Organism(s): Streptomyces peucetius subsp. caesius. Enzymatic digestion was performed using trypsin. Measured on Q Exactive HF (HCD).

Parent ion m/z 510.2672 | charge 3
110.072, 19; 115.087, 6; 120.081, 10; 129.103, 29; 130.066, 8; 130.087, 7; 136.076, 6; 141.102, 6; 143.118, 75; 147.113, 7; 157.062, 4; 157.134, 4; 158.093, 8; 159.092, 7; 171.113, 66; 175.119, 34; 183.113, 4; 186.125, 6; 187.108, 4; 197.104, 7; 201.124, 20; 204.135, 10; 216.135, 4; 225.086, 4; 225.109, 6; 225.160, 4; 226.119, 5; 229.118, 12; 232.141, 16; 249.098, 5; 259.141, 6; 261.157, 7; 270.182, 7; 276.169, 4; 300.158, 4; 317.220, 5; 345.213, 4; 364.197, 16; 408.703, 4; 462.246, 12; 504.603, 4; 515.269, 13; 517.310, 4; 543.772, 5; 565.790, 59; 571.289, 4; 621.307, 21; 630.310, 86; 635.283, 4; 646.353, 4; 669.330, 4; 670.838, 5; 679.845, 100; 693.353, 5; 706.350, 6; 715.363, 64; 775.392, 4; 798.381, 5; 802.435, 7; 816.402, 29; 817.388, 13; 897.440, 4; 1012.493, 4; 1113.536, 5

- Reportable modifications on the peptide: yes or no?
  No, none to report.

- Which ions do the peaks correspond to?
  a2 143.118, y1-NH3 158.093, immonium W 159.092, b2 171.113, y1 175.119, int. VE-CO 201.124, int. PQ 226.119, int. VE 229.118, y2-NH3 259.141, b3 270.182, y2 276.169, int. AVE 300.158, y6^2 408.703, y3 462.246, y8^2 515.269, y9^2 565.790, y10-H2O^2 621.307, y10^2 630.310, b12-NH3^2 669.330, y11-H2O^2 670.838, y11^2 679.845, y12^2 715.363, y6 816.402, y8-NH3 1012.493, y9-NH3 1113.536

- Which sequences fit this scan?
  1) VAVETGRPQEWTR - very strong

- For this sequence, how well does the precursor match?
  Using the theoretical m/z of 510.2671, one obtains an error of +0.2 ppm.

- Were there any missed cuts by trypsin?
  The peptide contains none.

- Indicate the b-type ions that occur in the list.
  b2 and b3.

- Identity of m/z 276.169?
  What appears at m/z 276.169 is y2, namely the last 2 residues (TR), charge 1+.